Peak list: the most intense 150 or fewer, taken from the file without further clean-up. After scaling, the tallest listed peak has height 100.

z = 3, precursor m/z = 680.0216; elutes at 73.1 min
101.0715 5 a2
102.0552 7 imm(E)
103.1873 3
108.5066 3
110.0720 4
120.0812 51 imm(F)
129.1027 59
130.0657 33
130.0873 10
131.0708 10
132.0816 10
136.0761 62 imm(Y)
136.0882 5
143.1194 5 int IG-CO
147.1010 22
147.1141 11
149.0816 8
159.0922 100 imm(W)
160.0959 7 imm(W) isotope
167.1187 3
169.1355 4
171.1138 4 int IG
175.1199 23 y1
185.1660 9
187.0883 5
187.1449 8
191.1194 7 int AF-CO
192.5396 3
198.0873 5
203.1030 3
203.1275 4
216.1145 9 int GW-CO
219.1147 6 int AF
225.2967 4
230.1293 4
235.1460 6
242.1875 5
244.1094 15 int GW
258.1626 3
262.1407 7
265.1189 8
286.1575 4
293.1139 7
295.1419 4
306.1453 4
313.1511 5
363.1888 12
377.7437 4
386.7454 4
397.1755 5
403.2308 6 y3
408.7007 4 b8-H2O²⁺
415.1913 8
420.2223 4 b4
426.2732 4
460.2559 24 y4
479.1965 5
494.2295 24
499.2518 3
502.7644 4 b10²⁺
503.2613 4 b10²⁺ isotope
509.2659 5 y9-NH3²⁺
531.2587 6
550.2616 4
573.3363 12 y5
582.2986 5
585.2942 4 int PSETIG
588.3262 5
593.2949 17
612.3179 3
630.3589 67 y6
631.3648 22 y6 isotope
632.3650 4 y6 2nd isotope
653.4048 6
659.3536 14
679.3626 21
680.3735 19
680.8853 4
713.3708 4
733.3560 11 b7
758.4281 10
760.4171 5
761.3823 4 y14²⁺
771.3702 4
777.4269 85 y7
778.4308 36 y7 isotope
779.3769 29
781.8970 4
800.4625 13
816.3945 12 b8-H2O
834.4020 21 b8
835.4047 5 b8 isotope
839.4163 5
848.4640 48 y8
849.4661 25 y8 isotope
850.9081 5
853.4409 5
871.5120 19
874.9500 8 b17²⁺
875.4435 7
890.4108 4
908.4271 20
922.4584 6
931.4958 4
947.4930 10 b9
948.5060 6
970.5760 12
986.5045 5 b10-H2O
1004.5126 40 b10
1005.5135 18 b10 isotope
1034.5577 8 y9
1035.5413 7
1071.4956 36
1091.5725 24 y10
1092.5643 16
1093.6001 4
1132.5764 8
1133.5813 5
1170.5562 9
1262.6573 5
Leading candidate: AGYKPSETIGWAFGLGLDR (almost certain)
Modified residues: none
Theoretical neutral mass: 2037.0320 Da
Precursor error: +5.4 ppm
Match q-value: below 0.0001
Species: Saccharomyces cerevisiae
Residues whose order the peaks leave open: A1-K4, S6-E7

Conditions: Sample: Saccharomyces cerevisiae. Digestion protease: trypsin. Fragmentation type: HCD.